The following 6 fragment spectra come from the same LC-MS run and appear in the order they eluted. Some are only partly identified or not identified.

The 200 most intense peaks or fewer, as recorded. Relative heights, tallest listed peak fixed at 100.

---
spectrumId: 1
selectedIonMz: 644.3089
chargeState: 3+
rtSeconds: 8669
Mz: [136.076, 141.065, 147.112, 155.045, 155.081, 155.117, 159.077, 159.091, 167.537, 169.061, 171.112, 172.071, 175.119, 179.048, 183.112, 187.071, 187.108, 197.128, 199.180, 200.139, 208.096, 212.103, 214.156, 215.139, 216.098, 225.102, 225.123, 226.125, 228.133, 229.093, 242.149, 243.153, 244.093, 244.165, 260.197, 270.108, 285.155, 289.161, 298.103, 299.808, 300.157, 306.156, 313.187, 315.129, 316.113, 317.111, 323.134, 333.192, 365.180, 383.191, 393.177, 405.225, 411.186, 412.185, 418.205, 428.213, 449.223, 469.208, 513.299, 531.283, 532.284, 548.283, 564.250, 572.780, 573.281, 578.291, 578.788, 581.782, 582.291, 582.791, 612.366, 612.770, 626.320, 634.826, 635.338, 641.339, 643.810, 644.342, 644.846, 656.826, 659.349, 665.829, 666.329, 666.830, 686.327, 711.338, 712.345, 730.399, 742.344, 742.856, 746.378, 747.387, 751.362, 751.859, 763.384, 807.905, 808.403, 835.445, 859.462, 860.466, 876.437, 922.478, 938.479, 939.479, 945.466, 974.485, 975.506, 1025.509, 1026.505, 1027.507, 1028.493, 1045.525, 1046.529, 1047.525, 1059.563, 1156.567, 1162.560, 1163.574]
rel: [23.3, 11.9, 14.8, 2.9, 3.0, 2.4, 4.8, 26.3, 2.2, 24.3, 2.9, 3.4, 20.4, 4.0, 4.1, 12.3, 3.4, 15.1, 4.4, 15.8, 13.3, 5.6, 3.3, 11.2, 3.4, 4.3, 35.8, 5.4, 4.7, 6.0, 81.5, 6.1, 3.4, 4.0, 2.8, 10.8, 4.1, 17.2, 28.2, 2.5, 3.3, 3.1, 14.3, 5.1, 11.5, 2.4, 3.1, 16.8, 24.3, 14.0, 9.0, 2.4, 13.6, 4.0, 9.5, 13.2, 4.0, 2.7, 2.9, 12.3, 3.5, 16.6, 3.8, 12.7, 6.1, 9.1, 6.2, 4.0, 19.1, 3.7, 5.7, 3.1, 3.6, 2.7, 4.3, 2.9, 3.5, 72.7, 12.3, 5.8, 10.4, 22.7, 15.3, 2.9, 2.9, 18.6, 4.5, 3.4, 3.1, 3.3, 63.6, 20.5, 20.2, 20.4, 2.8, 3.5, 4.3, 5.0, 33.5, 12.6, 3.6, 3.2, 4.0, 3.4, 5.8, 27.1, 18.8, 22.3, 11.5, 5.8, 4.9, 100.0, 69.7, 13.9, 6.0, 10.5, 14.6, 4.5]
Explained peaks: 147.112 (y1 +K), 333.192 (y2 +W), 548.283 (y5 +GSA), 711.338 (y6 +Y), 938.479 (y9 +GGI), 1025.509 (y10 +S), 1162.560 (y11 +H), 581.782 (y11++), 665.829 (y13++ +PA), 751.362 (y15++ +GN), 807.905 (y16++ +L), 187.071 (b2 +EG), 316.113 (b3 +E), 572.780 (y11-H2O++), 656.826 (y13-H2O++), 742.856 (y15-NH3++), 169.061 (b2-H2O), 298.103 (b3-H2O), 411.186 (b4-H2O), 159.077 (a2), 216.098 (GSA internal), 228.133 (GGI internal), 285.155 (LGN internal), 300.157 (GEL internal), 306.156 (PAH internal), 136.076 (immonium Y), 159.091 (immonium W), 573.281 (y11-H2O++ 13C), 666.329 (y13++ 13C), 666.830 (y13++ 13C2), 712.345 (y6 13C), 751.859 (y15++ 13C), 808.403 (y16++ 13C), 939.479 (y9 13C), 1026.505 (y10 13C), 1027.507 (y10 13C2), 1163.574 (y11 13C)
Interpretation: EGELGNPAHSGGIYGSAWK at M+1 99%
Monoisotopic mass: 1928.9017 Da

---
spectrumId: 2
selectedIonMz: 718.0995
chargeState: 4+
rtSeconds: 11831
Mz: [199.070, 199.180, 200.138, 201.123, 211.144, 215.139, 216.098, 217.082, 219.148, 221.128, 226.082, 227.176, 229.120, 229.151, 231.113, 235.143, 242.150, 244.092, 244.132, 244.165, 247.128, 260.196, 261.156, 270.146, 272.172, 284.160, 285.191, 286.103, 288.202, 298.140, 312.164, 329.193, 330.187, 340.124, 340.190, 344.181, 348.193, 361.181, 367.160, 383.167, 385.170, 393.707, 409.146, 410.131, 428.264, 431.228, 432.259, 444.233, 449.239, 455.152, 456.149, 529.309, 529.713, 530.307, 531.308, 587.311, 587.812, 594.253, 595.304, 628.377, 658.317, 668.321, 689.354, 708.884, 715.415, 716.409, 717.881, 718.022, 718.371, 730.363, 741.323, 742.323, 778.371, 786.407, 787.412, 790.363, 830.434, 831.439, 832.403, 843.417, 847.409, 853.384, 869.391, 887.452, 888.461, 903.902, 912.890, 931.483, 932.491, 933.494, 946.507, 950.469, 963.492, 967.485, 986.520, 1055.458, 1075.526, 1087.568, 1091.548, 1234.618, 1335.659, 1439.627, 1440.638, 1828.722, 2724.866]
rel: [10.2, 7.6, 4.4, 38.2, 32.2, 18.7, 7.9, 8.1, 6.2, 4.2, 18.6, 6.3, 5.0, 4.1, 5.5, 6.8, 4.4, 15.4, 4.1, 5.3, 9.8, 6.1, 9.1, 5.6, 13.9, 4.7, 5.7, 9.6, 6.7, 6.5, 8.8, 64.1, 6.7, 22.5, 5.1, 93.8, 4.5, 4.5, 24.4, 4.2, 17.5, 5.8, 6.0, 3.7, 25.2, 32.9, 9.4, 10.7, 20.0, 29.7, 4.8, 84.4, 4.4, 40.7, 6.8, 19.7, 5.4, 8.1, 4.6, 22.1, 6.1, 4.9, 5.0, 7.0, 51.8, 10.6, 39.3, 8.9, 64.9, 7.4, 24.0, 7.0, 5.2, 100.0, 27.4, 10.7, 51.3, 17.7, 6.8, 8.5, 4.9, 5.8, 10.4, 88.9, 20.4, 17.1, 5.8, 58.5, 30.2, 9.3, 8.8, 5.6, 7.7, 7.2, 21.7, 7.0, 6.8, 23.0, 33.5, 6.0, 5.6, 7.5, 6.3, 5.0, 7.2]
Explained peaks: 272.172 (y2 +PR), 329.193 (y3 +G), 428.264 (y4 +V), 529.309 (y5 +T), 628.377 (y6 +V), 715.415 (y7 +S), 830.434 (y8 +D), 931.483 (y9 +T), 244.092 (b2 +EN), 1439.627 (b14), 312.164 (y3-NH3), 226.082 (b2-H2O), 340.124 (b3-H2O), 455.152 (b4-H2O), 216.098 (a2), 298.140 (PAE internal), 383.167 (TSHG internal), 385.170 (PAES internal), 530.307 (y5 13C), 531.308 (y5 13C2), 831.439 (y8 13C), 932.491 (y9 13C), 933.494 (y9 13C2), 1440.638 (b14 13C)
Interpretation: ENNDPTTLTTSHGAPAESITDSVTVGPR at M+2 90%
Monoisotopic mass: 2866.3581 Da

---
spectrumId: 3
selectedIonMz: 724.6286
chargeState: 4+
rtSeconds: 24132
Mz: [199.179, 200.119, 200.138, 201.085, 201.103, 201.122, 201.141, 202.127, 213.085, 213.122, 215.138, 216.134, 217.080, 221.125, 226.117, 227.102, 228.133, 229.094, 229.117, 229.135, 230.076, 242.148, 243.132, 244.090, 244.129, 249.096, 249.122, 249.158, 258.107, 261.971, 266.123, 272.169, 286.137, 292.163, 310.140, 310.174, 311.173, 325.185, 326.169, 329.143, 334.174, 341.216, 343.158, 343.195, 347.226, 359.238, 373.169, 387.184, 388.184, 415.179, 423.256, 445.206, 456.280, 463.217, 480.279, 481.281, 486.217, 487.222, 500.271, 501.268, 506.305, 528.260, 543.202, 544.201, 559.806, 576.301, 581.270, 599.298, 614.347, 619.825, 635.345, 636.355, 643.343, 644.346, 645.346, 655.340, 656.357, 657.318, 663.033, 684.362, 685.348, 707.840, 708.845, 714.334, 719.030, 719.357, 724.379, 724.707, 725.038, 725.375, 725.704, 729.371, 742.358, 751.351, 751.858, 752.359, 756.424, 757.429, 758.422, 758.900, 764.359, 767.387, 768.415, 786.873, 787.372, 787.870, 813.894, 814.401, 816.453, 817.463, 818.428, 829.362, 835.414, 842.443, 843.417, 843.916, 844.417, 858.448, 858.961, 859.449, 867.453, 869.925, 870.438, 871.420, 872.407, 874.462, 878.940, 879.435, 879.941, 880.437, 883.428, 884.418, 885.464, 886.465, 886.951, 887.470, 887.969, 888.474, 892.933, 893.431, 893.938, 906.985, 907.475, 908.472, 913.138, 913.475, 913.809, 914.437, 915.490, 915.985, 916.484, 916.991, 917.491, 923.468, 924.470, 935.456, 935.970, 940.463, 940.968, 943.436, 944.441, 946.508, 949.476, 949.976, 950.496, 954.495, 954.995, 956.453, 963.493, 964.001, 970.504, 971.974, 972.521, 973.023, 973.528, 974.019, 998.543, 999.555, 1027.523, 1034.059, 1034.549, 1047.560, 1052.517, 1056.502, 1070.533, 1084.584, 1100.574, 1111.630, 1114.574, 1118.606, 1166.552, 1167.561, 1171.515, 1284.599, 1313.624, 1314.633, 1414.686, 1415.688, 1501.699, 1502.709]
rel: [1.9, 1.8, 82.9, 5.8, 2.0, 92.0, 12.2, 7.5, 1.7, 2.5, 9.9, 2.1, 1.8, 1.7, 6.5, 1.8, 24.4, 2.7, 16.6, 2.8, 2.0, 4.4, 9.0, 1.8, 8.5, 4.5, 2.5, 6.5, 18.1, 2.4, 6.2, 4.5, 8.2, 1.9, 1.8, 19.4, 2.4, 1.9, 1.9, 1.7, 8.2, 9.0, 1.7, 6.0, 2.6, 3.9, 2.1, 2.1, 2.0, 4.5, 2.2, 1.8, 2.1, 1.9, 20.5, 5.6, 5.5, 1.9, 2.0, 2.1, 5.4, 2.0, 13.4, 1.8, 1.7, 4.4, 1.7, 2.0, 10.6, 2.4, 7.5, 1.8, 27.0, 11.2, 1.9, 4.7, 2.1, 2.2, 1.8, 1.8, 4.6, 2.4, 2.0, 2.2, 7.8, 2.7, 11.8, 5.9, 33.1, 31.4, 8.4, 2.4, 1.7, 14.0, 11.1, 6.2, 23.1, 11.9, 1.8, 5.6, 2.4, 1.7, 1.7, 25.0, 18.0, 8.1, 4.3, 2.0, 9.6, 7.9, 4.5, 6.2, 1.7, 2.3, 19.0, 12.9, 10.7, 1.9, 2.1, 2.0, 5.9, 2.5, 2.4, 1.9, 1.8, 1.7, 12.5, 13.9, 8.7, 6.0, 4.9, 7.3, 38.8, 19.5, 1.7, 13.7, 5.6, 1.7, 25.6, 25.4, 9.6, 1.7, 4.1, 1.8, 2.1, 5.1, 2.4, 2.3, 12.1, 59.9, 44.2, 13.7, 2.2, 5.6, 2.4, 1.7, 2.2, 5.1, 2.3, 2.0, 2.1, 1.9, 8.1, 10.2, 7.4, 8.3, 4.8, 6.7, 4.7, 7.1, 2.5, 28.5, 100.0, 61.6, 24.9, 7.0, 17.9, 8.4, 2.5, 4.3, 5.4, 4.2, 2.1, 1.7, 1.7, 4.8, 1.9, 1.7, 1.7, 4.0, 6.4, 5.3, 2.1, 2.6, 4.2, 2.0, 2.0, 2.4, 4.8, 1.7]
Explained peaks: 310.174 (y2 +YK), 423.256 (y3 +L), 480.279 (y4 +G), 643.343 (y5 +Y), 756.424 (y6 +I), 885.464 (y7 +E), 998.543 (y8 +L), 1111.630 (y9 +L), 970.504 (y17++), 913.138 (y24+++), 373.169 (b4), 501.268 (b5 +K), 614.347 (b6 +I), 729.371 (b7 +N[Deamidated]), 843.417 (b8 +N), 1027.523 (b10 +LA), 1114.574 (b11 +S), 835.414 (b16++), 892.933 (b17++ +D), 949.476 (b18++ +L), 1070.533 (b20++ +LE), 292.163 (y2-H2O), 867.453 (y7-H2O), 884.418 (b17-NH3++), 940.463 (b18-H2O++), 286.137 (AVD internal), 334.174 (IYG internal), 343.158 (IN[Deamidated]N internal), 343.195 (VDK internal), 456.280 (VDKI internal), 463.217 (EIYG internal), 543.202 (PSNED internal), 481.281 (y4 13C), 544.201 (PSNED internal 13C), 644.346 (y5 13C), 645.346 (y5 13C2), 757.429 (y6 13C), 844.417 (b8 13C), 886.465 (y7 13C), 887.470 (y7 13C2), 888.474 (y7 13C3), 893.431 (b17++ 13C), 893.938 (b17++ 13C2), 913.475 (y24+++ 13C), 913.809 (y24+++ 13C2), 940.968 (b18-H2O++ 13C), 949.976 (b18++ 13C), 999.555 (y8 13C)
Interpretation: SAVDKIN[Deamidated]NLASKPSNEDLLEIYGLYK 90% or SAVDKINN[Deamidated]LASKPSNEDLLEIYGLYK 10%
Same sequence; the site is what is uncertain.
Monoisotopic mass: 2894.4913 Da
Precursor error: -2.1 ppm

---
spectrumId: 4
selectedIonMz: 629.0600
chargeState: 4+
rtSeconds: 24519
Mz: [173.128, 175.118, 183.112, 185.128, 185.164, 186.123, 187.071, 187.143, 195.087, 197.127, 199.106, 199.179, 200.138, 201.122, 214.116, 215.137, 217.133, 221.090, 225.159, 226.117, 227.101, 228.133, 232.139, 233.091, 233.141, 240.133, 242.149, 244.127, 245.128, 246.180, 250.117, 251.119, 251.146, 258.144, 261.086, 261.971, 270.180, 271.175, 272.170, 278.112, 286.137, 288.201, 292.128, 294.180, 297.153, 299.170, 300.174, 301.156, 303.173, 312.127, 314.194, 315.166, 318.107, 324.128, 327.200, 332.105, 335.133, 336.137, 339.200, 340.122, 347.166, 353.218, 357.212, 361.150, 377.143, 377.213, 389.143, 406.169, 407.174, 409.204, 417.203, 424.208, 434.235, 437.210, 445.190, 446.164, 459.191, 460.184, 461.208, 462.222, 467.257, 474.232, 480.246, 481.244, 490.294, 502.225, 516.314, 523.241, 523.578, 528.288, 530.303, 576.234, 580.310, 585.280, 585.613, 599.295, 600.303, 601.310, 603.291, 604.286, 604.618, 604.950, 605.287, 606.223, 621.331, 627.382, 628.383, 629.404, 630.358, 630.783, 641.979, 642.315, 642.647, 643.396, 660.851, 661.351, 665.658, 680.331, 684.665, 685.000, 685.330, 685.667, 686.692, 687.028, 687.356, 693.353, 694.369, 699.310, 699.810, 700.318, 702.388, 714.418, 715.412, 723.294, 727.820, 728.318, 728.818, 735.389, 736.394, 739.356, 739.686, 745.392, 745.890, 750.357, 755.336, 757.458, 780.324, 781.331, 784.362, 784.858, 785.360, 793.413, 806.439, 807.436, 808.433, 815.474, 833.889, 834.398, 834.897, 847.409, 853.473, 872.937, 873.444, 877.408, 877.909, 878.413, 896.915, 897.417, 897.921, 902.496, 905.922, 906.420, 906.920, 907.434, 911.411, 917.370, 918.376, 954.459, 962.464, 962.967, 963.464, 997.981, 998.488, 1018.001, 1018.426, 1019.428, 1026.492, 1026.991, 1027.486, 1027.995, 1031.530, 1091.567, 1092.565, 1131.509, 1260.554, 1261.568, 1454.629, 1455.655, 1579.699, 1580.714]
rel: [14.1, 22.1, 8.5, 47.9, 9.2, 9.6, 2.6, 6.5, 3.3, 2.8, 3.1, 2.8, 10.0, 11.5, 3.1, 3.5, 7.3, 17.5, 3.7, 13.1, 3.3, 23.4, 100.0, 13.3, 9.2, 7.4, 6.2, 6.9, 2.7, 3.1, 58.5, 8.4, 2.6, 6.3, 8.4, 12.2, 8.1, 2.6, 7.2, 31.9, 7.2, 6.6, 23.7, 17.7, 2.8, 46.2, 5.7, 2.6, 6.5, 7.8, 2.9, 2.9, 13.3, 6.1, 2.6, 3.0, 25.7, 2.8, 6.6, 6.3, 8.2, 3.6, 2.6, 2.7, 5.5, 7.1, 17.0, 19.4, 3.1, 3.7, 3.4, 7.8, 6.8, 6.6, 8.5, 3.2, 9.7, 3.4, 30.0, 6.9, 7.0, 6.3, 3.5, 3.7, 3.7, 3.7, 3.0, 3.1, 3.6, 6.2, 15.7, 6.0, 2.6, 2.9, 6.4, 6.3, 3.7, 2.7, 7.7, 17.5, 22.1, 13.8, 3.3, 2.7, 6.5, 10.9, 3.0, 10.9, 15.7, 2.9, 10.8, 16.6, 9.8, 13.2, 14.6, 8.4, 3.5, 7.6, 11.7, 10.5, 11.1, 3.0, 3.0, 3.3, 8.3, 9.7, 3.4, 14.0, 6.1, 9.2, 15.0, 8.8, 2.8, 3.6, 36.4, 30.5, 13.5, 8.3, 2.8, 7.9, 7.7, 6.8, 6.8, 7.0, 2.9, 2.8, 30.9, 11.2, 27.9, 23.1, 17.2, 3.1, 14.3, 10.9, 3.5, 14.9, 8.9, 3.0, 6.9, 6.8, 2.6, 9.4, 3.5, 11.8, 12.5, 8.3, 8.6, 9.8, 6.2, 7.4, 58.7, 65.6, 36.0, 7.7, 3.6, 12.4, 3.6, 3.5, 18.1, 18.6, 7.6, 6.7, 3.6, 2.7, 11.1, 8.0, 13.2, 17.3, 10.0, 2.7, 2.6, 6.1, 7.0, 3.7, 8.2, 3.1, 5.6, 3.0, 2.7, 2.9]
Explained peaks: 175.118 (y1 +R), 232.139 (y2 +G), 347.166 (y3 +N[Deamidated]), 461.208 (y4 +N), 576.234 (y5 +D), 780.324 (y7 +GF), 459.191 (y8++ +H), 1018.426 (y9 +T), 1131.509 (y10 +I), 1260.554 (y11 +E), 630.783 (y11++), 699.310 (y12++ +H), 1454.629 (y13 +G), 727.820 (y13++), 784.362 (y14++ +I), 523.241 (y14+++), 833.889 (y15++ +V), 877.408 (y16++ +S), 585.280 (y16+++), 905.922 (y17++ +G), 604.286 (y17+++), 962.464 (y18++ +I), 641.979 (y18+++), 997.981 (y19++ +A), 665.658 (y19+++), 1026.492 (y20++ +G), 684.665 (y20+++), 185.128 (b2 +AL), 299.170 (b3 +N), 896.915 (y17-H2O++), 502.225 (b5-NH3), 1018.001 (b20-H2O++), 271.175 (a3), 187.143 (IT-CO internal), 195.087 (GH internal), 197.127 (IT-H2O internal), 200.138 (LN-CO internal), 215.137 (IT internal), 221.090 (YG internal), 226.117 (GSV-H2O internal), 228.133 (LN internal), 240.133 (IGS-H2O internal), 242.149 (GAI internal), 244.127 (GSV internal), 250.117 (NY-CO internal), 258.144 (IGS internal), 270.180 (VIG internal), 278.112 (NY internal), 292.128 (YGA internal), 324.128 (GHE internal), 335.133 (NYG internal), 357.212 (IGSV internal), 377.143 (FDN internal), 406.169 (NYGA internal), 437.210 (IGHE internal), 233.141 (y2 13C), 245.128 (GSV internal 13C), 251.119 (NY-CO internal 13C), 300.174 (b3 13C), 336.137 (NYG internal 13C), 407.174 (NYGA internal 13C), 523.578 (y14+++ 13C), 604.618 (y17+++ 13C), 604.950 (y17+++ 13C2), 605.287 (y17+++ 13C3), 642.315 (y18+++ 13C), 642.647 (y18+++ 13C2), 685.000 (y20+++ 13C), 685.330 (y20+++ 13C2), 685.667 (y20+++ 13C3), 699.810 (y12++ 13C), 700.318 (y12++ 13C2), 728.318 (y13++ 13C), 728.818 (y13++ 13C2), 781.331 (y7 13C), 784.858 (y14++ 13C), 785.360 (y14++ 13C2), 834.398 (y15++ 13C), 877.909 (y16++ 13C), 878.413 (y16++ 13C2), 897.417 (y17-H2O++ 13C), 897.921 (y17-H2O++ 13C2), 906.420 (y17++ 13C), 906.920 (y17++ 13C2), 962.967 (y18++ 13C), 963.464 (y18++ 13C2), 998.488 (y19++ 13C), 1019.428 (y9 13C), 1026.991 (y20++ 13C), 1027.486 (y20++ 13C2), 1027.995 (y20++ 13C3), 1261.568 (y11 13C)
Interpretation: ALNYGAIGSVIGHEITHGFDNN[Deamidated]GR 99%
Monoisotopic mass: 2512.2095 Da
Precursor error: +0.6 ppm

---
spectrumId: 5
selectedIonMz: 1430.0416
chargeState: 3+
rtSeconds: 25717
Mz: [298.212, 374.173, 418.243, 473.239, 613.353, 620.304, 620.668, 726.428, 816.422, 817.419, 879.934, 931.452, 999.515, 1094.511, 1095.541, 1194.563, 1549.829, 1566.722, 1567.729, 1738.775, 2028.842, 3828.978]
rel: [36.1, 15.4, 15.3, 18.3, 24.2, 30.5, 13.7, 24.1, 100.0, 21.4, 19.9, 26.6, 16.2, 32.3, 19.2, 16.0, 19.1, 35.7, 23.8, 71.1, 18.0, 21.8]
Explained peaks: 418.243 (y4), 620.304 (y6 +SD), 816.422 (y8 +PV), 931.452 (y9 +D), 1094.511 (y10 +Y), 1566.722 (y14), 1738.775 (y16 +GD), 298.212 (b3 +LLA), 613.353 (b6 +ISD), 726.428 (b7 +I), 374.173 (PFE internal), 473.239 (PFEV internal), 817.419 (y8 13C), 1567.729 (y14 13C)
Interpretation: LLAISDISADPQGSIEFLYSVTNIGDPFEVYDPVSDAATR at M+2 85%
Monoisotopic mass: 4285.0954 Da

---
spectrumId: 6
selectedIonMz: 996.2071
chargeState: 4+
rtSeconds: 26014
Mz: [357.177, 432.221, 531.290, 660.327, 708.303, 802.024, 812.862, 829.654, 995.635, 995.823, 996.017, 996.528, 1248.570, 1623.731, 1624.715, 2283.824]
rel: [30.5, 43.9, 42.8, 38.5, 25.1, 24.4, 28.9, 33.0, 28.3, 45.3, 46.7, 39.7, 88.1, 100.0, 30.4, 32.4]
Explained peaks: 432.221 (y3 +QER), 531.290 (y4 +V), 660.327 (y5 +E), 1248.570 (y11), 1623.731 (y14 +PMF), 357.177 (IDQ internal)
Interpretation: AENDNDQDTIAEVTQMLIDQLPMFGESSDLEVQER at M+1 55%

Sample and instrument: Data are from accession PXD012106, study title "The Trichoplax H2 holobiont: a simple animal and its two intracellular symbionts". The sample was prepared from Trichoplax sp. H2. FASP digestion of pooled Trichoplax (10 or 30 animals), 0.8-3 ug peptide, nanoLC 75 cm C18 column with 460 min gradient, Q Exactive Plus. Experimental condition: material: whole animals. enzyme=trypsin. Ions fragmented via HCD.